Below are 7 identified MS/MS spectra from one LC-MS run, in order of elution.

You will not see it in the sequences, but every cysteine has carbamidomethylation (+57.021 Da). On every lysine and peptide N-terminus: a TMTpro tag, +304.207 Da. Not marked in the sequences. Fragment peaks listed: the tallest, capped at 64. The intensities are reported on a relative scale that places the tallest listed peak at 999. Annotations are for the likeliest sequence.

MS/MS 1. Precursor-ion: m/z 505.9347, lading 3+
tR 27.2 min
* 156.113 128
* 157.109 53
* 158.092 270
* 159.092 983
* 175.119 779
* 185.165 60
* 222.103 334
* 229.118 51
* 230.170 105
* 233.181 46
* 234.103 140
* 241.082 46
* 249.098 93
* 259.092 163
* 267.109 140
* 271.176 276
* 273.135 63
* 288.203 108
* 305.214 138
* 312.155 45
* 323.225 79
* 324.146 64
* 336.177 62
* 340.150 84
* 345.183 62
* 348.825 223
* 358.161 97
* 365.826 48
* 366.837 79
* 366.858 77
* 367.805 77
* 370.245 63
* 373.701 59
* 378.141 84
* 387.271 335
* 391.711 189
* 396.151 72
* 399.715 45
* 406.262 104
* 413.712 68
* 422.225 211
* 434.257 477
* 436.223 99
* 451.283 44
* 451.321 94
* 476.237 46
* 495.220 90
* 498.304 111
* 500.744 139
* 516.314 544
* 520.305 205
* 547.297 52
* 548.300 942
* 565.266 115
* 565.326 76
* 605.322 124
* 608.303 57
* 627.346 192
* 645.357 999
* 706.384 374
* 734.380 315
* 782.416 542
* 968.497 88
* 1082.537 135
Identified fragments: {"645.357": "y5", "159.092": "immonium W", "548.300": "b2", "175.119": "y1", "516.314": "y4", "782.416": "y6", "434.257": "b1", "706.384": "a3", "387.271": "y3", "734.380": "b3", "271.176": "y2-NH3", "158.092": "y1-NH3", "520.305": "a2", "627.346": "y5-H2O", "391.711": "y6++", "259.092": "int(EE)", "267.109": "int(HE)", "500.744": "b5++", "305.214": "tag ion", "1082.537": "y8", "565.266": "b6++", "498.304": "y4-H2O", "288.203": "y2", "406.262": "a1", "436.223": "b4++", "358.161": "int(EEV)", "249.098": "int(HE-H2O)", "495.220": "int(HEEV)", "968.497": "y7", "378.141": "int(HEE-H2O)", "340.150": "int(EEV-H2O)", "396.151": "int(HEE)", "324.146": "int(WH)", "370.245": "y3-NH3", "157.109": "y1-H2O", "229.118": "int(EV)", "241.082": "int(EE-H2O)", "476.237": "y7-NH3++"}
What it could be: {"ENWHEEVLR": "firm"}

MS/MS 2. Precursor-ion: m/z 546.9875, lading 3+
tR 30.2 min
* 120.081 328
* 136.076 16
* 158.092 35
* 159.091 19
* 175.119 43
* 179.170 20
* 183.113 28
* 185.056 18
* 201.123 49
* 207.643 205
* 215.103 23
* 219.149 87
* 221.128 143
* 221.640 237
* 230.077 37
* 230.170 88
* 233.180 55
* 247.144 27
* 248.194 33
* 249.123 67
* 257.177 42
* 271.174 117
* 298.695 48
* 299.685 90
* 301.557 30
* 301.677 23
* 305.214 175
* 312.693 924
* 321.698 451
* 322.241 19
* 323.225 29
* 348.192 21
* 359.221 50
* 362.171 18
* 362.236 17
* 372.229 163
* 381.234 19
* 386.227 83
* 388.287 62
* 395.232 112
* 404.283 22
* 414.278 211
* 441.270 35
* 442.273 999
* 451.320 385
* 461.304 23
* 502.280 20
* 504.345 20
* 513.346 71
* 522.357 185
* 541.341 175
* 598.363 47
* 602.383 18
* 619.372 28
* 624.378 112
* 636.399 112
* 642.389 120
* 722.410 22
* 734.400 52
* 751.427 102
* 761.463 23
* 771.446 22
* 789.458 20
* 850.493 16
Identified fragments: {"442.273": "b1", "312.693": "b3-H2O++", "321.698": "b3++", "451.320": "y1", "120.081": "immonium F", "221.640": "b1++", "414.278": "a1", "522.357": "y2", "541.341": "b2", "305.214": "tag ion", "221.128": "int(TF-CO)", "642.389": "b3", "271.174": "b2++", "624.378": "b3-H2O", "636.399": "y3", "395.232": "b4++", "751.427": "y4", "219.149": "int(FV-CO)", "386.227": "b4-H2O++", "513.346": "a2", "249.123": "int(TF)", "734.400": "y4-NH3", "201.123": "int(VT)", "230.077": "int(DN)", "619.372": "y3-NH3", "183.113": "int(VT-H2O)", "247.144": "int(FV)", "215.103": "int(VD)", "761.463": "a4", "771.446": "b4-H2O", "348.192": "int(VTF)", "789.458": "b4", "502.280": "b6++", "504.345": "y2-H2O", "362.171": "int(FVD)", "850.493": "y5"}
What it could be: {"HVTFVDNAK": "firm"}

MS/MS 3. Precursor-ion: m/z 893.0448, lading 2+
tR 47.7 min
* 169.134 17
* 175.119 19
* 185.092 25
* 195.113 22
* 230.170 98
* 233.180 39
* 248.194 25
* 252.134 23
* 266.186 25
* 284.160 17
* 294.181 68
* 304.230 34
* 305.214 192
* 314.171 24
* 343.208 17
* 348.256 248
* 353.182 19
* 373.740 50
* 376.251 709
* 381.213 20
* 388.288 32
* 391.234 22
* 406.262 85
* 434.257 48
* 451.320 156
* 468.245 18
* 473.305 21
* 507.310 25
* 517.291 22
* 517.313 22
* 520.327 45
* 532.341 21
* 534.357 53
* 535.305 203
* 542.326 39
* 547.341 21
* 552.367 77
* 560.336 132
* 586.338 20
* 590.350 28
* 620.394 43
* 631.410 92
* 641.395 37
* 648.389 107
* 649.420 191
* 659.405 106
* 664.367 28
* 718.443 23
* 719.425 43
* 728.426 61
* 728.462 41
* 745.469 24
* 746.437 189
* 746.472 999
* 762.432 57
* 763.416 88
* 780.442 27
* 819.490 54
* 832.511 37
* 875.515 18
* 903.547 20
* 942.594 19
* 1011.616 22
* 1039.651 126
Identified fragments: {"746.472": "y4", "376.251": "b1", "348.256": "a1", "305.214": "tag ion", "649.420": "y3", "746.437": "b5", "451.320": "y1", "560.336": "b3", "1039.651": "y7", "659.405": "b4", "631.410": "y3-H2O", "552.367": "y2", "294.181": "int(PPV)", "728.426": "b5-H2O", "534.357": "y2-H2O", "520.327": "y7++", "728.462": "y4-H2O", "542.326": "b3-H2O", "641.395": "b4-H2O", "185.092": "int(PS)", "718.443": "a5", "195.113": "int(PP)", "391.234": "int(PPVP)", "532.341": "a3", "473.305": "b2", "381.213": "int(VSPP)", "942.594": "y6", "468.245": "int(PSVSP)", "284.160": "int(PSV)"}
What it could be: {"APSVSPPVPPTK": "firm"}

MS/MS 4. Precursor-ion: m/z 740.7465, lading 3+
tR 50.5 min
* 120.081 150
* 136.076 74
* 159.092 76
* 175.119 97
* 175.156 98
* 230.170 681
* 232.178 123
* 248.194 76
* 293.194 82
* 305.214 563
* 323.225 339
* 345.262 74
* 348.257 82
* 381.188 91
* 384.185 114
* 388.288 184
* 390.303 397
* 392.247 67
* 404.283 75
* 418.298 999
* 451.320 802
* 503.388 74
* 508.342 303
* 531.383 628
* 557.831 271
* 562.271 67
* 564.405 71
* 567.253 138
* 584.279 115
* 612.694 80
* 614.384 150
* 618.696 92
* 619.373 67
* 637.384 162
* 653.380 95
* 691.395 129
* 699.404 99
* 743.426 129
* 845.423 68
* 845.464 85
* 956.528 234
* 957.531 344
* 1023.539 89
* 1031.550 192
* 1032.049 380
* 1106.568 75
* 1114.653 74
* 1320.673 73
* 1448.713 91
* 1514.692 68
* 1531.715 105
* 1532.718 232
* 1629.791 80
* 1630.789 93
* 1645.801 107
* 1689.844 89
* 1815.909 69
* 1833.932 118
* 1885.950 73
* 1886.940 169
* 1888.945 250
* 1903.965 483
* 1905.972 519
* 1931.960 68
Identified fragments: {"418.298": "b1", "451.320": "y1", "531.383": "b2", "305.214": "tag ion", "390.303": "a1", "557.831": "b8++", "120.081": "immonium F", "614.384": "y2", "743.426": "y3", "584.279": "int(PGSRAD)", "1689.844": "y12", "1106.568": "y6", "1114.653": "b8", "136.076": "immonium Y", "503.388": "a2", "845.423": "y12++"}
What it could be: {"IIPGSRADFSEEYK": "firm"}

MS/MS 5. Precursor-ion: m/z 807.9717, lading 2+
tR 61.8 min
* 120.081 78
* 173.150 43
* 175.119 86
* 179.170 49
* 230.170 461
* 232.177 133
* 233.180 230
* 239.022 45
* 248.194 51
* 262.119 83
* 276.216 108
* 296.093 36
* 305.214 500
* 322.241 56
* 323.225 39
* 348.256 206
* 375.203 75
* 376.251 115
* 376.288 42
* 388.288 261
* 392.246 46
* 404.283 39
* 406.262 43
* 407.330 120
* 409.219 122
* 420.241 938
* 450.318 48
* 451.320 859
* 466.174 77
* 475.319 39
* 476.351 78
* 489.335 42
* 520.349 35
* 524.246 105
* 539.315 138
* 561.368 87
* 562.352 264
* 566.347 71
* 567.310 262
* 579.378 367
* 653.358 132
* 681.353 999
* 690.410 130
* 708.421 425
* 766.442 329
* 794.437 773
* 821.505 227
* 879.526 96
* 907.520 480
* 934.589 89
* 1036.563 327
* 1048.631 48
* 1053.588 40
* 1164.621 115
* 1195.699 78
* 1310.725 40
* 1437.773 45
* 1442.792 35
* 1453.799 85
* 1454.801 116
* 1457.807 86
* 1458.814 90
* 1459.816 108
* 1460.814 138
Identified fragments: {"681.353": "b3", "420.241": "b1", "451.320": "y1", "794.437": "b4", "305.214": "tag ion", "907.520": "b5", "708.421": "y3", "579.378": "y2", "766.442": "a4", "1036.563": "b6", "562.352": "y2-NH3", "567.310": "b2", "821.505": "y4", "539.315": "a2", "653.358": "a3", "690.410": "y3-H2O", "1164.621": "b7", "879.526": "a5", "934.589": "y5", "561.368": "y2-H2O", "262.119": "int(FN)", "120.081": "immonium F", "1195.699": "y7", "375.203": "int(FNL)", "1048.631": "y6", "392.246": "a1"}
What it could be: {"DFNLLEQK": "firm"}

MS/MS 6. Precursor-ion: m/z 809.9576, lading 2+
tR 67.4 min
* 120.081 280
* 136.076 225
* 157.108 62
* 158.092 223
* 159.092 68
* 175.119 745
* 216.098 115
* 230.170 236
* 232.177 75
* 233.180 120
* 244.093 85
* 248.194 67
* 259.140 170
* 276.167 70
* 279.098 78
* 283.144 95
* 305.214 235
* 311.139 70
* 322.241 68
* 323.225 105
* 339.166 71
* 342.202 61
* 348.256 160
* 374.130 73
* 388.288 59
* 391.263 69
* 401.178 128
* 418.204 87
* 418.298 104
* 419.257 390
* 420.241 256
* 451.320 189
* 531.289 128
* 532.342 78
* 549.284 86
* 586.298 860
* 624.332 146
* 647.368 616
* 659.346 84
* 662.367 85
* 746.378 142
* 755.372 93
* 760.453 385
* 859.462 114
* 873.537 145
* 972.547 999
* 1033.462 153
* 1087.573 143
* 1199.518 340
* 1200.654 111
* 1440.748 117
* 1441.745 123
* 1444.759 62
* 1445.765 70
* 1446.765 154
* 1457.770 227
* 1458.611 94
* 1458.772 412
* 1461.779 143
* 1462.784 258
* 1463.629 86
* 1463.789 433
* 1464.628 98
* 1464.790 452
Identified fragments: {"972.547": "y8", "175.119": "y1", "647.368": "b3", "419.257": "b1", "760.453": "b4", "305.214": "tag ion", "158.092": "y1-NH3", "873.537": "b5", "1087.573": "y9", "746.378": "y6", "401.178": "y3-NH3", "531.289": "y4", "859.462": "y7", "1200.654": "y10", "418.204": "y3", "659.346": "y5", "532.342": "b2", "391.263": "a1", "157.108": "y1-H2O", "342.202": "int(LDL)"}
What it could be: {"NLDLLSQLNER": "firm"}

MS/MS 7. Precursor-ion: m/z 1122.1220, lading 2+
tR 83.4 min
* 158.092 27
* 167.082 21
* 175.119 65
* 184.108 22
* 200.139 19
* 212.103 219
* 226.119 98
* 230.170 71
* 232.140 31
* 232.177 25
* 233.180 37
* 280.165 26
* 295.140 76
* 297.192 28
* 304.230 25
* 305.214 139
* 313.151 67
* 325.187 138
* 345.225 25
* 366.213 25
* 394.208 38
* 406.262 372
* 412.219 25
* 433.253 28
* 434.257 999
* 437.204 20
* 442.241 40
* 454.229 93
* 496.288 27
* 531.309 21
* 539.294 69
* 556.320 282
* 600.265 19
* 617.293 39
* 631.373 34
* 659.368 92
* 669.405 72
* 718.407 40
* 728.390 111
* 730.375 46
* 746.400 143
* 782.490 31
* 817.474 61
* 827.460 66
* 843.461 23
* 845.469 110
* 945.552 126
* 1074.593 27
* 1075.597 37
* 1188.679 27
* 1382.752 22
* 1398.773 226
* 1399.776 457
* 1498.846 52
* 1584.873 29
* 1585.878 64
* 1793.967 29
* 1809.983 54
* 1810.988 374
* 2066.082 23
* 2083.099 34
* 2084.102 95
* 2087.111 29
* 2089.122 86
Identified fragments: {"434.257": "b1", "406.262": "a1", "556.320": "y5", "1398.773": "y12", "212.103": "int(PN)", "746.400": "b4", "305.214": "tag ion", "325.187": "int(PNI)", "945.552": "y8", "728.390": "b4-H2O", "845.469": "b5", "226.119": "int(PQ)", "454.229": "int(PNIE)", "659.368": "b3", "295.140": "int(PQS-H2O)", "669.405": "y6", "539.294": "y5-NH3", "313.151": "int(PQS)", "827.460": "b5-H2O", "175.119": "y1", "817.474": "a5", "1809.983": "y16", "730.375": "int(PNIEYL)", "442.241": "y4-NH3", "718.407": "a4", "617.293": "int(PNIEY)", "631.373": "a3", "232.140": "y2", "782.490": "y7", "1584.873": "y14", "1074.593": "y9", "158.092": "y1-NH3", "412.219": "int(PQSV)", "345.225": "y3", "184.108": "int(PN-CO)", "531.309": "b2"}
What it could be: {"EPQSVPNIEYLLPNIGR": "firm"}

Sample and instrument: Organism: Rattus norvegicus. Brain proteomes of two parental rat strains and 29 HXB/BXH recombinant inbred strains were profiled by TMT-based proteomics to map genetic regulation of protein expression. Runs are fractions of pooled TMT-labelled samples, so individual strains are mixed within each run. Sample details: material: whole brain. The digest was prepared with trypsin. Fragment spectra were generated by HCD and measured on Orbitrap Fusion.